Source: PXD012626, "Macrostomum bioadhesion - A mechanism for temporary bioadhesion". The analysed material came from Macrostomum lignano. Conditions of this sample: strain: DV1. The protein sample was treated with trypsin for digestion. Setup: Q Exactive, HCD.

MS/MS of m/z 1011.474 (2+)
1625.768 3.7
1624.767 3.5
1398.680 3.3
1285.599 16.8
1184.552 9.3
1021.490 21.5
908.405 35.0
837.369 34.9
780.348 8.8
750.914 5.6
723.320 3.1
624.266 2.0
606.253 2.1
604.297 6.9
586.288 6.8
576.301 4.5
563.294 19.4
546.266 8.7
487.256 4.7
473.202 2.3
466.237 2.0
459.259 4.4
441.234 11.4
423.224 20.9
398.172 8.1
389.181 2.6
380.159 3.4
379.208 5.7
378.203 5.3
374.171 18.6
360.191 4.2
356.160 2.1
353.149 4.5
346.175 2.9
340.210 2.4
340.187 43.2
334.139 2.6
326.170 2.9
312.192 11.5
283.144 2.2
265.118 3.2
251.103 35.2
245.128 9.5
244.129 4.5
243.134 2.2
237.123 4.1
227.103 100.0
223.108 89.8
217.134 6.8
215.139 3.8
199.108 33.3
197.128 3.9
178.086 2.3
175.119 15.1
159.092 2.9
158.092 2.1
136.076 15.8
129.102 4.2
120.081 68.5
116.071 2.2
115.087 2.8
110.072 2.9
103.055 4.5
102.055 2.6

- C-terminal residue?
  Arginine, i.e. R.

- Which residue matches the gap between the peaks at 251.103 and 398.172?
  For a gap of 147.069, the match is phenylalanine (F), with residue mass 147.068.

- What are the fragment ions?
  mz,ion
102.055,E immonium
120.081,F immonium
136.076,Y immonium
158.092,y1-NH3+
175.119,y1+
197.128,IT-H2O internal
199.108,PE-CO internal
215.139,IT internal
217.134,FP-CO internal
223.108,a2+
227.103,PE internal
237.123,TY-CO internal
243.134,EI internal
245.128,FP internal
251.103,b2+
265.118,TY internal
340.187,PEI internal
356.160,FPE-H2O internal
360.191,ITY-H2O internal
374.171,FPE internal
378.203,ITY internal
379.208,y3+
380.159,b3-H2O+
389.181,PSGF internal
398.172,b3+
441.234,PEIT internal
466.237,y4+
487.256,FPEI internal
546.266,y5-NH3+
563.294,y5+
604.297,PEITY internal
606.253,b5-H2O+
624.266,b5+
723.320,y6+
780.348,y7+
837.369,y8+
908.405,y9+
1021.490,y10+
1184.552,y11+
1285.599,y12+
1398.680,y13+
1624.767,y15+
1625.768,y15+ 13C

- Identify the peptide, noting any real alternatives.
  SYFPEITYLAGGC(cam)PSGFR
Est. probability: 0.99

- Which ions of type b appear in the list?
  b2, b3 and b5.

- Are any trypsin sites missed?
  Zero.

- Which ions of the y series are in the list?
  y1, y3, y4, y5, y6, y7, y8, y9, y10, y11, y12, y13 and y15.